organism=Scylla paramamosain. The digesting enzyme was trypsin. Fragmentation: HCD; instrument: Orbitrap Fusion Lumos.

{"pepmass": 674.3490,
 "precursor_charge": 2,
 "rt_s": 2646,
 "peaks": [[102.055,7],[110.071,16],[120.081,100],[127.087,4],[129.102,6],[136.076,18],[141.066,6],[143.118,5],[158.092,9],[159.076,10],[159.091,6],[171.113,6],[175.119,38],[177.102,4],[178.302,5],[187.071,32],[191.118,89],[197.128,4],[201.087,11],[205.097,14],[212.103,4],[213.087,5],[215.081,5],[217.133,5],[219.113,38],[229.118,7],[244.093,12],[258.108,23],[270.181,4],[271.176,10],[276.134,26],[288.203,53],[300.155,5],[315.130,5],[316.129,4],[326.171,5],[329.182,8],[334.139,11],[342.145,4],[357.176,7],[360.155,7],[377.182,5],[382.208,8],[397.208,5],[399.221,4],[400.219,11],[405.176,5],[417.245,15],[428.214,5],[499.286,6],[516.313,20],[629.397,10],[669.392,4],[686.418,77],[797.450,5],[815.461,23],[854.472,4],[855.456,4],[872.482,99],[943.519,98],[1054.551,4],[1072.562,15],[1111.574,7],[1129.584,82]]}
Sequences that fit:
  AFGEAGEGLVELR (confidence 99%)
PTMs: none
Elemental formula: C59H94N16O20
Mass error: +0.3 ppm
Matched intensity: 89%
Backbone bonds with an ion: 11 of 12
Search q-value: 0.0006
What each peak is: y1+ = 175.119; y2+ = 288.203; y3+ = 417.245; y4+ = 516.313; y5+ = 629.397; y6+ = 686.418; y7+ = 815.461; y8+ = 872.482; y9+ = 943.519; y10+ = 1072.562; y11+ = 1129.584; b2+ = 219.113; b3+ = 276.134; b4+ = 405.176; y1-NH3+ = 158.092; y2-NH3+ = 271.176; y3-NH3+ = 400.219; y4-NH3+ = 499.286; y6-NH3+ = 669.392; y7-H2O+ = 797.450; y8-H2O+ = 854.472; y8-NH3+ = 855.456; y10-H2O+ = 1054.551; y11-H2O+ = 1111.574; a2+ = 191.118; a4+ = 377.182; internal-GL-CO = 143.118; internal-GE-CO = 159.076; internal-GL = 171.113; internal-FG-CO = 177.102; internal-GE = 187.071; internal-EA = 201.087; internal-FG = 205.097; internal-VE = 229.118; internal-GEG = 244.093; internal-GEA = 258.108; internal-GLV = 270.181; internal-EGL = 300.155; internal-GEAG = 315.130; internal-FGE-H2O = 316.129; internal-FGE = 334.139; internal-GEGL = 357.176; internal-EGLV = 399.221; imm E = 102.055; imm F = 120.081